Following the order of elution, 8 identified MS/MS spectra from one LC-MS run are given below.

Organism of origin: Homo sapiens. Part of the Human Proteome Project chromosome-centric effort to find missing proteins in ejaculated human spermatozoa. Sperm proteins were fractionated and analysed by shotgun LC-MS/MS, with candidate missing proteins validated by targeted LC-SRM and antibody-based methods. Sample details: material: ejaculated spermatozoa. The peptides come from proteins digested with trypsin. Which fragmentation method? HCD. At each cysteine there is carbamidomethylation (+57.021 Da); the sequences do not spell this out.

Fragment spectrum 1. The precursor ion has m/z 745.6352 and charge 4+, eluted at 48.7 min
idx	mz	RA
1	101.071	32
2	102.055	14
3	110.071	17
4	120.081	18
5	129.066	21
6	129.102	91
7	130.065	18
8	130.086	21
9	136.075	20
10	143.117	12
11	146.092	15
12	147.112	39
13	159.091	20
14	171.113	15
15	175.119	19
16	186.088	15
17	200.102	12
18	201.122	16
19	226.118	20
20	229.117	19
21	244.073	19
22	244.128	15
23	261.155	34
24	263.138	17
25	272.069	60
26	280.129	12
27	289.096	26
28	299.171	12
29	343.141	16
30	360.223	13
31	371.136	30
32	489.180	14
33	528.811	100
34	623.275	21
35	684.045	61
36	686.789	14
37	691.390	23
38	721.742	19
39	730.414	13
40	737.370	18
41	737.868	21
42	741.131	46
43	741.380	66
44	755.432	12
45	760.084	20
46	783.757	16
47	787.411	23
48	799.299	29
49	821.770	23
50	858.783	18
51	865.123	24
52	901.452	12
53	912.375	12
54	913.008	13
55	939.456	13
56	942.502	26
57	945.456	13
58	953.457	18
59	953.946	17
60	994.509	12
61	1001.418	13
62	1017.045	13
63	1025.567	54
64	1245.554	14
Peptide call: QCVENADLPEGEKKPIDQRLEGIVNK (90%)
Formula: C126H211N37O44S
Intensity explained: 65%
Protein match: 26S proteasome non-ATPase regulatory subunit 1 (PSMD1, Q99460)
Organism: Homo sapiens
Explained peaks: 101.071 a1 | 102.055 imm. E | 129.102 y1-H2O | 130.086 y1-NH3 | 143.117 int(GI-CO) | 147.112 y1 | 171.113 int(GI) | 186.088 int(NA) | 201.122 int(VE-CO) | 229.117 int(VE) | 244.128 y2-NH3 | 261.155 y2 | 272.069 b2-NH3 | 289.096 b2 | 360.223 y3 | 371.136 b3-NH3 | 528.811 y9++ | 684.045 y18+++ | 691.390 y12++ | 721.742 y19+++ | 741.131 parent-H2O++++ | 741.380 parent-NH3++++ | 755.432 y13++ | 760.084 y20+++ | 783.757 y21+++ | 799.299 b7-H2O | 821.770 y22+++ | 912.375 b8-H2O | 953.457 b17-H2O++ | 953.946 b17-NH3++ | 1017.045 y18-NH3++ | 1025.567 y18++

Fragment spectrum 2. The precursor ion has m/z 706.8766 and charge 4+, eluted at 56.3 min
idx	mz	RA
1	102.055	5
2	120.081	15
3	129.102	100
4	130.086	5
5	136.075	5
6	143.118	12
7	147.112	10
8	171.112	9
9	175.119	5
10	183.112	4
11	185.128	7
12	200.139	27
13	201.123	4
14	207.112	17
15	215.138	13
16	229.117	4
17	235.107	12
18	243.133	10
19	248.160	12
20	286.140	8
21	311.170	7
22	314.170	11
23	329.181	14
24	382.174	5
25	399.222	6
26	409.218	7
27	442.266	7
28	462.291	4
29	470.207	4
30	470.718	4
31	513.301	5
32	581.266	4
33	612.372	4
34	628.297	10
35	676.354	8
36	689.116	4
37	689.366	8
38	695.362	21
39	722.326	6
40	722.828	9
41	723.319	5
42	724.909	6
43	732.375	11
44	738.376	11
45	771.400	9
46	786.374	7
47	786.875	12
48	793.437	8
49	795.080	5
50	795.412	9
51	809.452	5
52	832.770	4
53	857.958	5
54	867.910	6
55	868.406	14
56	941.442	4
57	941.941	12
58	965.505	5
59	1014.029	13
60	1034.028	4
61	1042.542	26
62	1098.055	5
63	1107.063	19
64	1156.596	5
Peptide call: AKELAVEGPSQEHSRPFSVEALTLTK (99%)
Formula: C124H202N34O41
Intensity explained: 78%
Protein match: Golgi-associated RAB2 interactor protein 5B (GARIN5B, Q8N5Q1)
Organism: Homo sapiens
Explained peaks: 102.055 imm. E | 120.081 imm. F | 129.102 y1-H2O | 130.086 y1-NH3 | 143.118 int(AV-CO) | 147.112 y1 | 171.112 int(AV) | 183.112 b2-NH3 | 185.128 int(LA) | 200.139 b2 | 201.123 int(VE-CO) | 207.112 int(FS-CO) | 215.138 int(LT) | 229.117 int(VE) | 235.107 int(FS) | 243.133 int(EL) | 248.160 y2 | 286.140 int(VEG) | 311.170 b3-H2O | 314.170 int(ELA) | 329.181 b3 | 442.266 b4 | 462.291 y4 | 513.301 b5 | 612.372 b6 | 676.354 y18+++ | 689.116 y25++++ | 689.366 y25++++ iso1 | 695.362 y19+++ | 724.909 y13++ | 738.376 y20+++ | 771.400 y21+++ | 793.437 y14++ | 795.080 y22+++ | 795.412 y22+++ iso1 | 832.770 y23+++ | 857.958 y15++ | 965.505 y17++ | 1014.029 y18++ | 1034.028 y19-NH3++ | 1042.542 y19++ | 1098.055 y20-H2O++ | 1107.063 y20++ | 1156.596 y21++

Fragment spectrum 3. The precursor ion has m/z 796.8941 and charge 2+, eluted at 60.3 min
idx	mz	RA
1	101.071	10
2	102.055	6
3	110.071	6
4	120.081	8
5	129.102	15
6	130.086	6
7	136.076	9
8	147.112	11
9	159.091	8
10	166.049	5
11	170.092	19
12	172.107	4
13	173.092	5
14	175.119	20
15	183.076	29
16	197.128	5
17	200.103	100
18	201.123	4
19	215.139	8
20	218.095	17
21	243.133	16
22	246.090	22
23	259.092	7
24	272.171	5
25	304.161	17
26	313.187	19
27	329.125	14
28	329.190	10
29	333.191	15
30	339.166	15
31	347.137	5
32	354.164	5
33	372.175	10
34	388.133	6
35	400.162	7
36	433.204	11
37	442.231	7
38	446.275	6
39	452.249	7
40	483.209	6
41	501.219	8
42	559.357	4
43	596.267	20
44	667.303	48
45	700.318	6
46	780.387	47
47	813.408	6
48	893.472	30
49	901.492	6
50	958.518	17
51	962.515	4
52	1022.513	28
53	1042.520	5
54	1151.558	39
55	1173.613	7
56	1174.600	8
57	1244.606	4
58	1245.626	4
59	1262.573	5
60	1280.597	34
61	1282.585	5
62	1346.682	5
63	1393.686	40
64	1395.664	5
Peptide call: AQLEEEIIAYEER (99%)
Formula: C69H109N17O26
Intensity explained: 66%
Protein match: Polyamine-modulated factor 1-binding protein 1 (PMFBP1, Q8TBY8)
Organism: Homo sapiens
Explained peaks: 101.071 imm. Q | 102.055 imm. E | 136.076 imm. Y | 172.107 a2 | 175.119 y1 | 183.076 b2-NH3 | 200.103 b2 | 215.139 int(LE-CO) | 243.133 int(LE) | 259.092 int(EE) | 304.161 y2 | 313.187 b3 | 354.164 int(LEE-H2O) | 372.175 int(LEE) | 388.133 int(EEE) | 433.204 y3 | 442.231 b4 | 501.219 int(LEEE) | 596.267 y4 | 667.303 y5 | 700.318 b6 | 780.387 y6 | 893.472 y7 | 1022.513 y8 | 1151.558 y9 | 1280.597 y10 | 1393.686 y11

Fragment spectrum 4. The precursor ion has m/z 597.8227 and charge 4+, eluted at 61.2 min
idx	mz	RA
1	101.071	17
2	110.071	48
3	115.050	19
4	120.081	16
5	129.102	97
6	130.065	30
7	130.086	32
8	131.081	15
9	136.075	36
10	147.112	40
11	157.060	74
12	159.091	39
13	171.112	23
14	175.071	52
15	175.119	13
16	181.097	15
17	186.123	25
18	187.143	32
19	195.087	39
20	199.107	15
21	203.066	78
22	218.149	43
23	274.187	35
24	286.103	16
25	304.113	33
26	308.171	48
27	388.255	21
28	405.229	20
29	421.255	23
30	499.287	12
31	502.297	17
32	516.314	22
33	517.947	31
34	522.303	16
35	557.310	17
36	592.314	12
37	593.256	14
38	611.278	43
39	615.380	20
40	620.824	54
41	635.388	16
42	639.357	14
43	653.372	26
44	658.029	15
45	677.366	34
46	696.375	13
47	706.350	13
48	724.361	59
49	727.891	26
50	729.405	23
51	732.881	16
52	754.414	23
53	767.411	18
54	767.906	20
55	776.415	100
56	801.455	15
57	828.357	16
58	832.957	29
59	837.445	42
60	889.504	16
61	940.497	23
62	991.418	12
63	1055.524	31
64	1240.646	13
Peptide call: SDTLGHILPTLGKDWTHQGIAK (99%)
Formula: C107H170N30O32
Intensity explained: 74%
Protein match: Phosphatidate phosphatase LPIN1 (LPIN1, Q14693)
Organism: Homo sapiens
Explained peaks: 101.071 imm. Q | 110.071 imm. H | 129.102 y1-H2O | 130.086 y1-NH3 | 147.112 y1 | 159.091 imm. W | 171.112 int(LG) | 175.071 a2 | 181.097 int(PT-H2O) | 186.123 int(GK) | 195.087 int(GH) | 199.107 int(PT) | 203.066 b2 | 218.149 y2 | 286.103 b3-H2O | 304.113 b3 | 308.171 int(LGH) | 388.255 y4 | 421.255 int(LGHI) | 499.287 y5-NH3 | 516.314 y5 | 517.947 y14+++ | 592.314 y10++ | 611.278 b6 | 620.824 y11++ | 653.372 y6 | 658.029 y18+++ | 677.366 y12++ | 706.350 b7-H2O | 724.361 b7 | 727.891 y13++ | 729.405 y20+++ | 754.414 y7 | 767.411 y14-H2O++ | 767.906 y14-NH3++ | 776.415 y14++ | 832.957 y15++ | 837.445 b8 | 889.504 y16++ | 940.497 y8 | 1055.524 y9 | 1240.646 y11

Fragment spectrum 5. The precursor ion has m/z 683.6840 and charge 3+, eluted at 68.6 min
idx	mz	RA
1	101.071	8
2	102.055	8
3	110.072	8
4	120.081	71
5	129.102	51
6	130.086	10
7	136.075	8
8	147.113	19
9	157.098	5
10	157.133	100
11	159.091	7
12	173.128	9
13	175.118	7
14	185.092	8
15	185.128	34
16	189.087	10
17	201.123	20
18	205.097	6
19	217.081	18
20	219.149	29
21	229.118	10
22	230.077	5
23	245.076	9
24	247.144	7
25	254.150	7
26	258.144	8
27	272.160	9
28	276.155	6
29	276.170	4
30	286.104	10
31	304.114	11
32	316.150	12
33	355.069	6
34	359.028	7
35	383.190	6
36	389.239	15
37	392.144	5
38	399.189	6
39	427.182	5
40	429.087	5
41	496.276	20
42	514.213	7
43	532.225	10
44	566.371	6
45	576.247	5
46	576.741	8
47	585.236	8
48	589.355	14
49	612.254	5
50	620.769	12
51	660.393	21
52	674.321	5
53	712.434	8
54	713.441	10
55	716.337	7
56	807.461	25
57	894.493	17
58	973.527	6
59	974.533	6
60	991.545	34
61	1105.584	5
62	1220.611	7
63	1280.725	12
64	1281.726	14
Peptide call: AISESLDIDNPSFASIIEK (99%)
Formula: C90H145N21O33
Intensity explained: 72%
Protein match: Fibrous sheath-interacting protein 2 (FSIP2, Q5CZC0)
Organism: Homo sapiens
Explained peaks: 102.055 imm. E | 120.081 imm. F | 129.102 y1-H2O | 130.086 y1-NH3 | 147.113 y1 | 157.098 int(PS-CO) | 157.133 a2 | 173.128 int(IS-CO) | 185.092 int(PS) | 185.128 b2 | 189.087 int(SE-CO) | 201.123 int(IS) | 217.081 int(SE) | 229.118 int(LD) | 230.077 int(DN) | 254.150 b3-H2O | 258.144 y2-H2O | 272.160 b3 | 276.155 y2 | 286.104 int(SES-H2O) | 304.114 int(SES) | 316.150 int(SLD) | 383.190 b4-H2O | 389.239 y3 | 496.276 y9++ | 589.355 y5 | 660.393 y6 | 807.461 y7 | 894.493 y8 | 973.527 y9-H2O | 974.533 y9-H2O iso1 | 991.545 y9 | 1105.584 y10 | 1220.611 y11

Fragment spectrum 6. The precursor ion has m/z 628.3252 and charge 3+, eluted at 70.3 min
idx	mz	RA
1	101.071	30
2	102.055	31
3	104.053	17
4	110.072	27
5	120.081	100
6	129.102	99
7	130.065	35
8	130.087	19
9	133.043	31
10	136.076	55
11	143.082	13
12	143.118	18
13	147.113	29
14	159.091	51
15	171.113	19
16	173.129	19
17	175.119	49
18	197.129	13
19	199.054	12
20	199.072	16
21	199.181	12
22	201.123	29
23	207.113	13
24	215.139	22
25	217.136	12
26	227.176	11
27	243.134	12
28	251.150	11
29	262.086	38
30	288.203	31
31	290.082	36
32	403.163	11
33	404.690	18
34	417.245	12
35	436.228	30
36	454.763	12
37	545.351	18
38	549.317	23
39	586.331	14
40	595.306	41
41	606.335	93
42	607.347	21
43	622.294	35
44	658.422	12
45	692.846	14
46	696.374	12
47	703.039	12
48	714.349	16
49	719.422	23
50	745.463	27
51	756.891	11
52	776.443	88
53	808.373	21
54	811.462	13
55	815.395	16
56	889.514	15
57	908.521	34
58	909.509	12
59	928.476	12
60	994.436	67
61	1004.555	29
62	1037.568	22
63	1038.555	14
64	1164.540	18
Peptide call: HLQENWADIGLGIFNR (99%)
Formula: C85H127N25O24
Intensity explained: 46%
Protein match: Axonemal dynein light chain domain-containing protein 1 (AXDND1, Q5T1B0)
Organism: Homo sapiens
Explained peaks: 101.071 imm. Q | 102.055 imm. E | 110.072 imm. H | 120.081 imm. F | 143.118 int(IG-CO) | 159.091 imm. W | 171.113 int(IG) | 175.119 y1 | 251.150 b2 | 404.690 b6++ | 436.228 y3 | 549.317 y4 | 606.335 y5 | 622.294 b5 | 719.422 y6 | 776.443 y7 | 808.373 b6 | 889.514 y8 | 994.436 b8 | 1004.555 y9 | 1164.540 b10

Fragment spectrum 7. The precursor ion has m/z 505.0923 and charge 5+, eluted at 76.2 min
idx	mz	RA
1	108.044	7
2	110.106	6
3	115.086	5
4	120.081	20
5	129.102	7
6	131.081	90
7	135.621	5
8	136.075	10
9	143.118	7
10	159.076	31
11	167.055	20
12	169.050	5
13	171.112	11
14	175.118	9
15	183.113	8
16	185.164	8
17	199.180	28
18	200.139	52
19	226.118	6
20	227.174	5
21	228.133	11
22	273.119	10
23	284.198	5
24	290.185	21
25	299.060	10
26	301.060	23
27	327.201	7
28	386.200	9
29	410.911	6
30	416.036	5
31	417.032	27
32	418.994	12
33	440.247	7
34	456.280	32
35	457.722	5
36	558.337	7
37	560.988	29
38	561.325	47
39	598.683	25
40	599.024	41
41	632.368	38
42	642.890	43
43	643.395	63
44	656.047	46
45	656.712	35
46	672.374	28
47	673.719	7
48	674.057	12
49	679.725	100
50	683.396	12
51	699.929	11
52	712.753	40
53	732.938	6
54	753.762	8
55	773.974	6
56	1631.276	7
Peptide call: SANLVAATLGAILNRLRDNKGTPR (90%)
Formula: C107H189N37O33
Intensity explained: 56%
Protein match: Hexokinase-1 (HK1, P19367)
Organism: Homo sapiens
Explained peaks: 131.081 a2 | 143.118 int(VA-CO) | 159.076 b2 | 171.112 int(VA) | 175.118 y1 | 199.180 int(IL-CO) | 200.139 int(NL-CO) | 227.174 int(IL) | 228.133 int(NL) | 273.119 b3 | 284.198 int(LVA) | 327.201 int(NLV) | 386.200 b4 | 558.337 y5 | 560.988 y15+++ | 561.325 y15+++ iso1 | 598.683 y16+++ | 632.368 y17+++ | 656.047 y18+++ | 672.374 y6 | 679.725 y19+++ | 712.753 y20+++

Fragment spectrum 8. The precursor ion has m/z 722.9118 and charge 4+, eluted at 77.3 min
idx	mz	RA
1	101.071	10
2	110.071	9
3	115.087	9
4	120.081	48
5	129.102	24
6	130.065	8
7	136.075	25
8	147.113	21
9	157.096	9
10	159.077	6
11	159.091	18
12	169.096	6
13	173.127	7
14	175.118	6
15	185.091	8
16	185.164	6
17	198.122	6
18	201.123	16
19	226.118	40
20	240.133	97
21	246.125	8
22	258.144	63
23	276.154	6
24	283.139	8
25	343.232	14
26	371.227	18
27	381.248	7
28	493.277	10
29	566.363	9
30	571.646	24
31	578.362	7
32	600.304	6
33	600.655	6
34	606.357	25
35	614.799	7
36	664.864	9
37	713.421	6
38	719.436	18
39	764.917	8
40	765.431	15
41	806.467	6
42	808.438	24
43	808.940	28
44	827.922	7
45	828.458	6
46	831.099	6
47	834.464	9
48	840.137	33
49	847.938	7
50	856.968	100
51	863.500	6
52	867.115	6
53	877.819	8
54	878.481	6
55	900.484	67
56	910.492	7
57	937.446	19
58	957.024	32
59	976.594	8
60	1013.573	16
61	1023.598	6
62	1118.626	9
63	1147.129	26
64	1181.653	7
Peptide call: GTVLPQGPLLLSPSSLFSALHREVIEK (99%)
Formula: C132H218N34O38
Intensity explained: 79%
Protein match: Phosphatidate phosphatase LPIN1 (LPIN1, Q14693)
Organism: Homo sapiens
Explained peaks: 101.071 imm. Q | 110.071 imm. H | 120.081 imm. F | 129.102 y1-H2O | 147.113 y1 | 157.096 int(SP-CO) | 159.077 b2 | 173.127 int(TV-CO) | 185.091 int(SP) | 198.122 int(PQ-CO) | 201.123 int(TV) | 226.118 int(PQ) | 240.133 b3-H2O | 258.144 b3 | 276.154 y2 | 283.139 int(PQG) | 343.232 a4 | 371.227 b4 | 381.248 int(GPLL) | 493.277 int(PQGPL) | 571.646 y15+++ | 600.655 y16+++ | 606.357 int(PQGPLL) | 664.864 y11++ | 764.917 y13++ | 808.438 y14++ | 808.940 y14++ iso1 | 840.137 y23+++ | 856.968 y15++ | 863.500 b9 | 877.819 y24+++ | 900.484 y16++ | 957.024 y17++ | 976.594 b10 | 1013.573 y18++ | 1023.598 y8 | 1118.626 y20++ | 1147.129 y21++ | 1181.653 y10